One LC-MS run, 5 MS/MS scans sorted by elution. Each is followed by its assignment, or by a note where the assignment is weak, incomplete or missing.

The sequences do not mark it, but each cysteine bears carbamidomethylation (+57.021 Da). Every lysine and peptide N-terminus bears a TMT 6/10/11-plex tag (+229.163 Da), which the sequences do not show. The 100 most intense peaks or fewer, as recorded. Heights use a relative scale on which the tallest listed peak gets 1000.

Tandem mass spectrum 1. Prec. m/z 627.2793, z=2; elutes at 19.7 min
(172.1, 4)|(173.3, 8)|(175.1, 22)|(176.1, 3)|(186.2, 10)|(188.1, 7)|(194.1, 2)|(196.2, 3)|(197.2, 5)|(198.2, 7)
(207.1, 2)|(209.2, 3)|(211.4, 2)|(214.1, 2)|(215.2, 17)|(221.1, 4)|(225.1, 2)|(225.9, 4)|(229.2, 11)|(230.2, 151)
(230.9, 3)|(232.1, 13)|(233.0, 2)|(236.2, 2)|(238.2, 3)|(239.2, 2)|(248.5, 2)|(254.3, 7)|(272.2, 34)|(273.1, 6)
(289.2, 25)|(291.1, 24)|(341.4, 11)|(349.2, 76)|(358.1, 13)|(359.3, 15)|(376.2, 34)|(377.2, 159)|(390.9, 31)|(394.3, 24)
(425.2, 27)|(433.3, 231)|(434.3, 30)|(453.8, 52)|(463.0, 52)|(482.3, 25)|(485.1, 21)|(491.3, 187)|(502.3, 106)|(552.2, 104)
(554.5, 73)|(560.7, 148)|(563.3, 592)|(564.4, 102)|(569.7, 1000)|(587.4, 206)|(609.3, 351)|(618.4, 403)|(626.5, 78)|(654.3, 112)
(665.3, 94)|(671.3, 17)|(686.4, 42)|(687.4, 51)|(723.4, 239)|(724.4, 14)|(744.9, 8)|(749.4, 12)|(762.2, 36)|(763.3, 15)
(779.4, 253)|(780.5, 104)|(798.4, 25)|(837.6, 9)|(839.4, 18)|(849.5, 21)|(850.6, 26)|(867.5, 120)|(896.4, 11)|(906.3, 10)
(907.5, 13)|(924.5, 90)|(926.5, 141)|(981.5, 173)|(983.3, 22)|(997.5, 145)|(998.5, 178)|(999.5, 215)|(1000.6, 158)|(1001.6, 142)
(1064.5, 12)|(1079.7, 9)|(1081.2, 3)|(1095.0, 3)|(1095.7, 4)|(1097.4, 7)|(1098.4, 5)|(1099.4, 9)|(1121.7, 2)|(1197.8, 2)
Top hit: FNYS(ph)GSGGR
Match probability: 70%
Next best: FNYSGS(ph)GGR [25%]
Positional isomers that this scan does not fully resolve.
Source protein: Interleukin enhancer-binding factor 3 (ILF3, Q12906)
Residues: 807-815
Species: Homo sapiens
Measured neutral mass: 1252.544 Da
Explained peaks (best match):
618.4 → precursor-H2O++
779.4 → y8-H3PO4
723.4 → b4-H3PO4
433.3 → y5
491.3 → b2
981.5 → b8-H3PO4
377.2 → b1
867.5 → b6-H3PO4
654.3 → b3
502.3 → y6-H3PO4
665.3 → y7-H3PO4
924.5 → b7-H3PO4
349.2 → a1
376.2 → y4
272.2 → y3-NH3
434.3 → y5 13C
289.2 → y3
175.1 → y1
724.4 → b4-H3PO4 13C

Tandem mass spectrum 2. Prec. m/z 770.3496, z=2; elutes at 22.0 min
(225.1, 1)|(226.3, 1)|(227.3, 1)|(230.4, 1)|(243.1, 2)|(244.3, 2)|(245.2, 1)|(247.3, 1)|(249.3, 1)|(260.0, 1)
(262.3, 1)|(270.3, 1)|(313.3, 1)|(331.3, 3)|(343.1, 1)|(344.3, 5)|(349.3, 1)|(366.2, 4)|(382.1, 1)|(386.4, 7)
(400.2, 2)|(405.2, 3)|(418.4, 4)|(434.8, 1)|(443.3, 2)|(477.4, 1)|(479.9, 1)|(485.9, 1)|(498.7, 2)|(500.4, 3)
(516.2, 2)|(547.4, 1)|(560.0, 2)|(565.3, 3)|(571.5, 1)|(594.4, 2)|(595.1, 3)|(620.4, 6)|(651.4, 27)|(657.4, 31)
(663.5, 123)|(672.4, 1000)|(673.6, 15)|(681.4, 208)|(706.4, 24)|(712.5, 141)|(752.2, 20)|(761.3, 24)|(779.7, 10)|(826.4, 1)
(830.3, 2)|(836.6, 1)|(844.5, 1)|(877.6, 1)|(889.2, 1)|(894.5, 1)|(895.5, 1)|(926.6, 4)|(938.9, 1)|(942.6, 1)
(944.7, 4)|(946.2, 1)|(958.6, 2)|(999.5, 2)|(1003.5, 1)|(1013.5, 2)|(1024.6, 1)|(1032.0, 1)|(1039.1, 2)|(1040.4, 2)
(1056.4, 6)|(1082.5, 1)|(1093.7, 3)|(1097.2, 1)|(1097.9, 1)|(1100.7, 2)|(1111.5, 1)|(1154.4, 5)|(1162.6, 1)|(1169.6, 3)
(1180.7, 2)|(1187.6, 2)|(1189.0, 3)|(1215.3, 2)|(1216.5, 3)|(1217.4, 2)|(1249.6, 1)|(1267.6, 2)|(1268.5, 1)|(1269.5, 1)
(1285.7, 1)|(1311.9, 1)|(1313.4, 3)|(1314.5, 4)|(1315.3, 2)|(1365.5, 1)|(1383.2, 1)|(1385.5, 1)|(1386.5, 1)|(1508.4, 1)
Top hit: RGGPIS(ph)FSS(ph)SR
Match probability: 10%
Next best: RGGPIS(ph)FSSS(ph)R [10%]; RGGPIS(ph)FS(ph)SSR [10%]; RGGPISFS(ph)S(ph)SR [10%]; none of these [60%]
Positional isomers that this scan does not fully resolve.
Measured neutral mass: 1538.685 Da
Explained peaks (best match):
663.5 → y5
761.3 → precursor-H2O++

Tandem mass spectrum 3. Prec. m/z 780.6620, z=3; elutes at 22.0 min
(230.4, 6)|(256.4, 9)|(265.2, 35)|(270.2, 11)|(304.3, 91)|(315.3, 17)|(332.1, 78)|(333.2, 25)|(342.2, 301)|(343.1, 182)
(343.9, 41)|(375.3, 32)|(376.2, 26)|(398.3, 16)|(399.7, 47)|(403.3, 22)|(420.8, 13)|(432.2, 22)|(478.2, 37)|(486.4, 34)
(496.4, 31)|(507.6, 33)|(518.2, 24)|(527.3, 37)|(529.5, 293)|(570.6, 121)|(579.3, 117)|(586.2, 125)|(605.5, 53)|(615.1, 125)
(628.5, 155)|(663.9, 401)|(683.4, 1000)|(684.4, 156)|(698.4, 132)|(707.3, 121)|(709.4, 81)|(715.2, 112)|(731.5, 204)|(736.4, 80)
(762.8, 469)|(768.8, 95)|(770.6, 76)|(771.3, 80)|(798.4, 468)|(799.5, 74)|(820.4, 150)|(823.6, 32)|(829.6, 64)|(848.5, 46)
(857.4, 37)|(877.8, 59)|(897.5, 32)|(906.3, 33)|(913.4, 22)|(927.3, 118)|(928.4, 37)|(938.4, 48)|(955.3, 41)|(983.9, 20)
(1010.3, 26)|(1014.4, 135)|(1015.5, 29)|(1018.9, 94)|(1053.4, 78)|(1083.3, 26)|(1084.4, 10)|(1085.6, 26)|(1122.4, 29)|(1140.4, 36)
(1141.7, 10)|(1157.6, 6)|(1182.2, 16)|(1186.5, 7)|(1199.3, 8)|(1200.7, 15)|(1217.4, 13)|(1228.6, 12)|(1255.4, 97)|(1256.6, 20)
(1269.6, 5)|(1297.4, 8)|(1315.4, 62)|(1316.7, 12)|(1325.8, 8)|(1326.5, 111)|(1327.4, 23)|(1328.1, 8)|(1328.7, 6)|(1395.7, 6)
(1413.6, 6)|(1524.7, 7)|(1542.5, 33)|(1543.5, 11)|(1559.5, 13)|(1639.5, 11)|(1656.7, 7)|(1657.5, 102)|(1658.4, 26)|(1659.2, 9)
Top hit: LPS(ph)DTDDSDASEDPGPGAER
Match probability: 80%
Next best: LPSDT(ph)DDSDASEDPGPGAER [20%]
Positional isomers that this scan does not fully resolve.
Source protein: 18S rRNA aminocarboxypropyltransferase (TSR3, Q9UJK0)
Residues: 257-276
Species: Homo sapiens
Measured neutral mass: 2338.964 Da
Explained peaks (best match):
683.4 → y7
762.8 → b12-H2O++
798.4 → y8
663.9 → b10++
342.2 → y7++
529.5 → y5
684.4 → y7 13C
628.5 → b9++
820.4 → b13-H2O++
1014.4 → y10
698.4 → b11-H2O++
586.2 → y6
615.1 → b10-H3PO4++
707.3 → b11++
927.3 → y9
579.3 → a3 or b9-H3PO4++
1326.5 → b10
1657.5 → b13
1255.4 → b9
1018.9 → b18++
304.3 → y2 or b3++
1053.4 → b7
799.5 → y8 13C
877.8 → b14++
938.4 → b6
399.7 → y8++
857.4 → b15-H3PO4++
928.4 → y9 13C
1140.4 → b8
265.2 → y5++
1542.5 → b12
507.6 → y10++
375.3 → y3
897.5 → b15-H2O++
1015.5 → y10 13C
1122.4 → b8-H2O
1085.6 → y11
1658.4 → b13 13C
1327.4 → b10 13C
432.2 → y4
1559.5 → b13-H3PO4
1228.6 → b10-H3PO4
1543.5 → b12 13C
1656.7 → b14-H3PO4
1413.6 → b11

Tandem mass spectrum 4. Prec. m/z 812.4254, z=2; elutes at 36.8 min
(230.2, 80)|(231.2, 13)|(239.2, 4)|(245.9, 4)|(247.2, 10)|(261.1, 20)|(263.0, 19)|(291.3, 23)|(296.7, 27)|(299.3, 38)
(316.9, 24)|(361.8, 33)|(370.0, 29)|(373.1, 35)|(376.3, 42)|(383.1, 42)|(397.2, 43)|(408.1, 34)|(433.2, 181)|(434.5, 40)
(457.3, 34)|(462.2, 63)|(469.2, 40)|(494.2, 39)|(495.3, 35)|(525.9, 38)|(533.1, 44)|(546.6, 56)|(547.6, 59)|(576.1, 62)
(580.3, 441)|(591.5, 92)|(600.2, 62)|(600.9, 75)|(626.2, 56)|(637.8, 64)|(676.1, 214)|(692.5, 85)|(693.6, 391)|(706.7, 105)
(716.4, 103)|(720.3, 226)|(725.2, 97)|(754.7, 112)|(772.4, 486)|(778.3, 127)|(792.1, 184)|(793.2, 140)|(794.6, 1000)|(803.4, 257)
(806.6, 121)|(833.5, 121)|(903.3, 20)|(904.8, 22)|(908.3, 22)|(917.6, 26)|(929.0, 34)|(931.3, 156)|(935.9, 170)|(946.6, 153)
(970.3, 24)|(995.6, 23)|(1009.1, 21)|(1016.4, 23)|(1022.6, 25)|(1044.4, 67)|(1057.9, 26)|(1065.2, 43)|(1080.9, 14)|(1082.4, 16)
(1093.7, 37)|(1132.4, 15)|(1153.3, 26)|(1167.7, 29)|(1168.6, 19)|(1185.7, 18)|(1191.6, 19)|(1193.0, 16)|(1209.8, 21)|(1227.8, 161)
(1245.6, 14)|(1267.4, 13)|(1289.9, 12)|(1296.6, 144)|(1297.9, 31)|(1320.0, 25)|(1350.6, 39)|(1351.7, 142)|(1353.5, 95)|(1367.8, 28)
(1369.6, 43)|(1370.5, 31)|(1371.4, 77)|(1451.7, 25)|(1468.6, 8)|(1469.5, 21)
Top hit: S(ph)YEEIIFGK
Match probability: 99%
PTMs: phosphorylation on S1
Share of listed intensity explained: 36%
Bond coverage: 8 of 8
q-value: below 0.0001
Source protein: Transcription factor HIVEP2 (HIVEP2, P31629)
Residues: 420-428
Species: Homo sapiens
Measured neutral mass: 1622.836 Da
Explained peaks:
580.3 → y3
693.6 → y4
803.4 → precursor-H2O++
720.3 → b4-H3PO4
433.2 → y2
935.9 → y6
1227.8 → y8
931.3 → b5
946.6 → b6-H3PO4
806.6 → y5
833.5 → b5-H3PO4
591.5 → b3-H3PO4
1044.4 → b6
462.2 → b2-H3PO4
533.1 → y7++
397.2 → b1
376.3 → y1
1093.7 → b7-H3PO4
917.6 → y6-H2O
1209.8 → y8-H2O
1191.6 → b7

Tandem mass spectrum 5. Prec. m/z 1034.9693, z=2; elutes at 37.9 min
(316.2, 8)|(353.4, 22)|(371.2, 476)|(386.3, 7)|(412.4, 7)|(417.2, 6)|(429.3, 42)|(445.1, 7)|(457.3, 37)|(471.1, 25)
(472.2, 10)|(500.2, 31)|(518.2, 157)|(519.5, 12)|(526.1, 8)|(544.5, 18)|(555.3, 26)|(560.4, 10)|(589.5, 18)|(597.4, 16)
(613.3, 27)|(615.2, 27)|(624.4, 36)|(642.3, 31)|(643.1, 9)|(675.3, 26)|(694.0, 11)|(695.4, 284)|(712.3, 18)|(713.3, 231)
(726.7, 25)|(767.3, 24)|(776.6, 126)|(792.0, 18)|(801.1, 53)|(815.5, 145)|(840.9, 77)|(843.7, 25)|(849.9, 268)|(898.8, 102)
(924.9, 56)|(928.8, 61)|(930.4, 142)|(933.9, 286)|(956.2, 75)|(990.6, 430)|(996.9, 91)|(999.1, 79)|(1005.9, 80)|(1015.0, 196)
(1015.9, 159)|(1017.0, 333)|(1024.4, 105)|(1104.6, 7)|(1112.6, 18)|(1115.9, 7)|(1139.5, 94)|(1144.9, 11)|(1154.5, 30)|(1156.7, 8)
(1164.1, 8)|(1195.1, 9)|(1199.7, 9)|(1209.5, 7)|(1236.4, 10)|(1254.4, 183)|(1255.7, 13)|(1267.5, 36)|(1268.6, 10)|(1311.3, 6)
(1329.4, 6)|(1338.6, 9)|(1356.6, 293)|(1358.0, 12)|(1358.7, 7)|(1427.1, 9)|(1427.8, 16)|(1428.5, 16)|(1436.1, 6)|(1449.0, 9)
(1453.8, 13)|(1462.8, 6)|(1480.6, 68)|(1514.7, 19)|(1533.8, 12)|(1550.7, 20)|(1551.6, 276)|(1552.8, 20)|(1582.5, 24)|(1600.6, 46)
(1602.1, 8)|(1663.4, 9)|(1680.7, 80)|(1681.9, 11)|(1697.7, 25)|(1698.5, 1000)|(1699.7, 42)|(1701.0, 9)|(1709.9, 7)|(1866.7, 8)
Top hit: SS(ph)ASAPDVDDPEAFPALA
Match probability: 65%
Next best: S(ph)SASAPDVDDPEAFPALA [30%]
Positional isomers that this scan does not fully resolve.
Source protein: SERPINE1 mRNA-binding protein 1 (SERBP1, Q8NC51)
Residues: 391-408
Species: Homo sapiens
Measured neutral mass: 2067.924 Da
Explained peaks (best match):
1698.5 → b14
371.2 → y4
1356.6 → y13
695.4 → b5-H2O
1551.6 → b13
713.3 → b5
1254.4 → b10
518.2 → y5
815.5 → y8
930.4 → y9
1024.4 → b8
1139.5 → b9
1680.7 → b14-H2O
1480.6 → b12
1600.6 → b14-H3PO4
1699.7 → b14 13C
457.3 → b3-H3PO4
642.3 → b4
615.2 → b5-H3PO4
555.3 → b3
1697.7 → b15-H3PO4
1552.8 → b13 13C
712.3 → b6-H3PO4
386.3 → b2-H3PO4

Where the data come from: Derived from Homo sapiens. The study asks which protein expression and phosphorylation changes follow microtubule depolymerization by vincristine in G1-phase primary acute lymphoblastic leukemia cells. Elutriated G1 cells were treated with vehicle or vincristine for 12 h, with or without palbociclib pretreatment to block death induction, in biological triplicate and measured by TMT-multiplexed phosphoproteomics and total proteomics. Sample conditions: strain: ALL-5 primary acute lymphoblastic leukemia cells; material: cells (G1 phase, elutriated); health: acute lymphoblastic leukemia; medium: Iscove's Modified Dulbecco's Medium with supplements; extract: phosphopeptide enriched (TiO2 and Fe-NTA). Cleavage enzyme: trypsin. Acquisition was done on Orbitrap Fusion Lumos. MS2 resolution: low (0.5 m/z tolerance).